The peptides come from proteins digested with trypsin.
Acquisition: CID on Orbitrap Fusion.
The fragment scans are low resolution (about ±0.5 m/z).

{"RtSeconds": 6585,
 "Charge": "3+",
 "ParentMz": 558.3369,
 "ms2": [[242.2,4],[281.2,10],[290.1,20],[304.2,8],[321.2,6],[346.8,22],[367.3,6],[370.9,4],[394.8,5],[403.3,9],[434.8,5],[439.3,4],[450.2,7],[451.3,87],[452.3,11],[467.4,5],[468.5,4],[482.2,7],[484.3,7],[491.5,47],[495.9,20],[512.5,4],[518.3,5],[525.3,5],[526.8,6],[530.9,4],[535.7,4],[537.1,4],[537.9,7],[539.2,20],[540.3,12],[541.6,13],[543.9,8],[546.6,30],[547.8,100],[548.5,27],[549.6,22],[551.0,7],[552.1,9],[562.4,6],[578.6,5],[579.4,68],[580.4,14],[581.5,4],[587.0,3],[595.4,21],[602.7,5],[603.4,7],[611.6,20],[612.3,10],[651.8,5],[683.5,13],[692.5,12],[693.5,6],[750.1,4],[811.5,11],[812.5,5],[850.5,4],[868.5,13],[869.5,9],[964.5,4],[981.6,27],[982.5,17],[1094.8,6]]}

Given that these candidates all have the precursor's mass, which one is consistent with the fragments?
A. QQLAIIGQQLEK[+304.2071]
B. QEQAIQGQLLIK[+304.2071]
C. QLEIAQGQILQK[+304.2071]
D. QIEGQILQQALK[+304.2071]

Answer: C

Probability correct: 99%
Fragment matches: 451.3 y1 | 579.4 y2 | 290.1 y2 2+ | 692.5 y3 | 346.8 y3 2+ | 403.3 y4 2+ | 495.9 y6 2+ | 595.4 y8 2+ | 651.8 y9 2+ | 242.2 b2 | 484.3 b4 | 683.5 b6 | 868.5 b8 | 434.8 b8 2+ | 981.6 b9 | 491.5 b9 2+ | 1094.8 b10 | 547.8 b10 2+ | 612.3 b11 2+ | 562.4 y2-NH3 | 850.5 b8-H2O | 964.5 b9-NH3 | 482.2 b9-H2O 2+ | 452.3 y1 M+1 | 580.4 y2 M+1 | 693.5 y3 M+1 | 869.5 b8 M+1 | 982.5 b9 M+1